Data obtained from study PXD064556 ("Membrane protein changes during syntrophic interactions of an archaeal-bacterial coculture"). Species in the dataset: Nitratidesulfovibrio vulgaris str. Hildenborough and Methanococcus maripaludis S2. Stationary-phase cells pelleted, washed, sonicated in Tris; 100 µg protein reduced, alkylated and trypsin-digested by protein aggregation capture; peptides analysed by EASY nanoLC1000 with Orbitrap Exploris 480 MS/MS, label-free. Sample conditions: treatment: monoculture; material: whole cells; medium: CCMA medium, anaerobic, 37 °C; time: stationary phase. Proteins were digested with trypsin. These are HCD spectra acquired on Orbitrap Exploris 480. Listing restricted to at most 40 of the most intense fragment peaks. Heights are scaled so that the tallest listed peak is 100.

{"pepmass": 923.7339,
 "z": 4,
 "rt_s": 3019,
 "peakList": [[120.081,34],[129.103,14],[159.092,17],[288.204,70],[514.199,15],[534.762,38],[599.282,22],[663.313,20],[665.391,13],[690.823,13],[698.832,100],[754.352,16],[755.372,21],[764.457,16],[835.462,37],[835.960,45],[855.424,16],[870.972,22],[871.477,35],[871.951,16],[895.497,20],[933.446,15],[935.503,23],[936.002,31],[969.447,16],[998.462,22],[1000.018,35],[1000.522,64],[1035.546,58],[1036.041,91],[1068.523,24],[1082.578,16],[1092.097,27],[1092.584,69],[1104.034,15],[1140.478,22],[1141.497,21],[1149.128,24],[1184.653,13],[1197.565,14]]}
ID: HGVVM(ox)DVTNVEQALIAEEAGATAVMALERVPADIR
Certainty: 0.90
PTMs: oxidation on M5 | Chemical formula: C157H263N45O53S2 | Calculated mass: 3690.8709 Da | Mass error: +9.6 ppm | Cleavages seen: 13 of 34 | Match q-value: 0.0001 | Neutral mass: 3690.906 Da
Matched peaks: 288.20 (y2), 534.76 (b10++), 599.28 (b11++), 663.31 (b12++), 698.83 (b13++), 754.35 (b7), 755.37 (b14++), 835.46 (y16++), 835.96 (y16++ isotope), 870.97 (y17++), 871.48 (y17++ isotope), 935.50 (y18++), 936.00 (y18++ isotope), 969.45 (b9), 1000.02 (y19++), 1000.52 (y19++ isotope), 1035.55 (y20++), 1036.04 (y20++ isotope), 1068.52 (b10), 1092.10 (y21++), 1197.57 (b11)